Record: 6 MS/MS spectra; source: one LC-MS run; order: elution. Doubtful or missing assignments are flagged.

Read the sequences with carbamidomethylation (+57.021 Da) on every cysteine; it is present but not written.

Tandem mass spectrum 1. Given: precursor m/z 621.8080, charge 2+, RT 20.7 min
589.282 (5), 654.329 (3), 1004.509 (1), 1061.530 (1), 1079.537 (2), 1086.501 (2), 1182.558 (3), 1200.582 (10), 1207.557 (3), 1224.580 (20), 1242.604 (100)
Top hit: RPREDHGRGY - 0.90
Interpreted peaks:
y5: 589.28
y9: 1086.50
b5: 654.33
b8: 1004.51
b9: 1061.53
p: 1242.60

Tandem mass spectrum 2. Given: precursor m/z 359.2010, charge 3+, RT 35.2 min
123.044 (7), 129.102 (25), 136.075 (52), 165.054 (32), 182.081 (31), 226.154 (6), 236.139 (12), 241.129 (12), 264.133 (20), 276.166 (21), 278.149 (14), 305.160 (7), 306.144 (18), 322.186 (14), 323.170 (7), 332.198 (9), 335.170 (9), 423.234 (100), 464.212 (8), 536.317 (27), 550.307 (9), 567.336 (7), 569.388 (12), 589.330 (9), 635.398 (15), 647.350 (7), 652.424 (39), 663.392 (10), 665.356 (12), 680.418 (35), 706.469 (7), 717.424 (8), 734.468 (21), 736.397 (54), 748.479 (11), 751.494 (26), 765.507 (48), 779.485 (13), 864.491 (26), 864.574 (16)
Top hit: NPKAEITRF - 0.99
Interpreted peaks:
y2: 322.19
y3: 423.23
y4: 536.32
y5: 665.36
y6: 736.40
y7: 864.49
y2-NH3: 305.16
y5-H2O: 647.35
b3-NH3: 323.17

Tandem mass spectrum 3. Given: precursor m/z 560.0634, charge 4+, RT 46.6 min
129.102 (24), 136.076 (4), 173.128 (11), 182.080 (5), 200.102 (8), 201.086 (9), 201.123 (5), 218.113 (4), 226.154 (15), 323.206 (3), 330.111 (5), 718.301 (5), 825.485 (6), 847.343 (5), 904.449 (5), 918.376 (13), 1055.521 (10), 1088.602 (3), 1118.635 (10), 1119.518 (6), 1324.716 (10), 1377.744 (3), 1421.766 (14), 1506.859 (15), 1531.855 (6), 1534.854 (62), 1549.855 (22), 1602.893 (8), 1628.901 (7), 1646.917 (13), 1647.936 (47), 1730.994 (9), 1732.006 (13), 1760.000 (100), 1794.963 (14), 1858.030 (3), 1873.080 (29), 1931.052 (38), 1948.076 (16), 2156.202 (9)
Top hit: PKPPKPVSKMRMATPLLM[Oxidation]QA - 0.75; PKPPKPVSKM[Oxidation]RMATPLLMQA - 0.05; PKPPKPVSKMRM[Oxidation]ATPLLMQA - 0.05
The fragments leave the site open.
Interpreted peaks (first sequence):
y2: 218.11
b2: 226.15
b3: 323.21
b14: 1549.86
b15: 1646.92
b16: 1760.00
b17: 1873.08
y2-H2O: 200.10
y2-NH3: 201.09
y18-CH4SO: 1948.08
b14-H2O: 1531.86
b15-H2O: 1628.90
a16: 1732.01

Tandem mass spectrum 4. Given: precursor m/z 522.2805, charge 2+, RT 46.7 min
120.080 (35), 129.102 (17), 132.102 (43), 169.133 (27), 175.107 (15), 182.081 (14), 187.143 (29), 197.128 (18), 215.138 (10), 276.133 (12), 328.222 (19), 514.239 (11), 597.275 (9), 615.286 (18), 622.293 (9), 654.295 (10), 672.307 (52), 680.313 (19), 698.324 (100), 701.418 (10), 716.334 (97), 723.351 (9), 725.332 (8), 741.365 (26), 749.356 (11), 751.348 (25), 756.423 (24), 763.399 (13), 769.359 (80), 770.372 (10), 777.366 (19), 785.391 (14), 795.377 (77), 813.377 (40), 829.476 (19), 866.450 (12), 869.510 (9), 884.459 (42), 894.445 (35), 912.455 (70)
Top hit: FQTHTTPVL - 0.99
Interpreted peaks:
y1: 132.10
y3: 328.22
b2: 276.13
b4: 514.24
b5: 615.29
b6: 716.33
b8: 912.46
b5-H2O: 597.28
b6-H2O: 698.32
b7-H2O: 795.38
b8-H2O: 894.45
a8: 884.46
internal-PV-CO: 169.13
internal-PV: 197.13
immonium F: 120.08

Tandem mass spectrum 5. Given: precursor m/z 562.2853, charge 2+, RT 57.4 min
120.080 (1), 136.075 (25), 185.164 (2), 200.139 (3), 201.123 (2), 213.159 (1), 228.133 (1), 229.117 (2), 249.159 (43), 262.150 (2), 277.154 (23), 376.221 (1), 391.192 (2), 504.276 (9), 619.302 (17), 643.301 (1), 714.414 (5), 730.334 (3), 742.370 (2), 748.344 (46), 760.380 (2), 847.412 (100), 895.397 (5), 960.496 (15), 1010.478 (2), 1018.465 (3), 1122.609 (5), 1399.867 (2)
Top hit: YLVEDLERS - 0.99
Interpreted peaks:
y2: 262.15
y3: 391.19
y4: 504.28
y5: 619.30
y6: 748.34
y7: 847.41
y8: 960.50
b2: 277.15
b3: 376.22
y6-H2O: 730.33
a2: 249.16
internal-LV-CO: 185.16
internal-VE-CO: 201.12
internal-LV: 213.16
internal-VE: 229.12
immonium Y: 136.08

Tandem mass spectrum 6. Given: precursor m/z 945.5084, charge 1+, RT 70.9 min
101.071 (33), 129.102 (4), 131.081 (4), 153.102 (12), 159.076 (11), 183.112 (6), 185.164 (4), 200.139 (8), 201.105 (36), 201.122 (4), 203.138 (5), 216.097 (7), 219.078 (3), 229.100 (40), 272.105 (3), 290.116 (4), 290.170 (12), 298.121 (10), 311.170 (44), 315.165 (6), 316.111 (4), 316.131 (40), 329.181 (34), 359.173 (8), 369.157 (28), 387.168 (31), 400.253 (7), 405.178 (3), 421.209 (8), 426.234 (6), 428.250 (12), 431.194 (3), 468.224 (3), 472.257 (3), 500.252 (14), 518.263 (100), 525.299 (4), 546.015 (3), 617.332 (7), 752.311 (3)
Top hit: LSQVPMSAL - 0.99
Interpreted peaks:
y2: 203.14
y3: 290.17
y4: 421.21
y5: 518.26
y6: 617.33
b2: 201.12
b3: 329.18
b4: 428.25
b5: 525.30
y5-H2O: 500.25
a4: 400.25
internal-MSA-H2O: 272.11
internal-MSA: 290.12
internal-PMS-H2O: 298.12
internal-SQV: 315.17
internal-PMS: 316.13
internal-PMSA: 387.17
immonium Q: 101.07

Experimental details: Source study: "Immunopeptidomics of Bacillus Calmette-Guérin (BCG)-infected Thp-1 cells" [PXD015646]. PMA-differentiated THP-1 cells infected with BCG-GFP; lysis, immunoprecipitation with W6/32 (HLA class I), acid elution, RP-HPLC cleanup into two pooled fractions (odd/even); nanoLC-MS/MS on Orbitrap Fusion Lumos, HCD, searched with no enzyme specificity. Conditions of this sample: organism: Homo sapiens infected with Mycobacterium bovis BCG; strain: THP-1; material: macrophage-like cells (PMA-differentiated); treatment: infection with BCG-GFP; extract: HLA class I-bound peptides (W6/32 immunoprecipitation); fraction: pooled odd HPLC fractions. Keep in mind that nobody digested this sample with a protease before measuring it. Instrument: Orbitrap Fusion Lumos.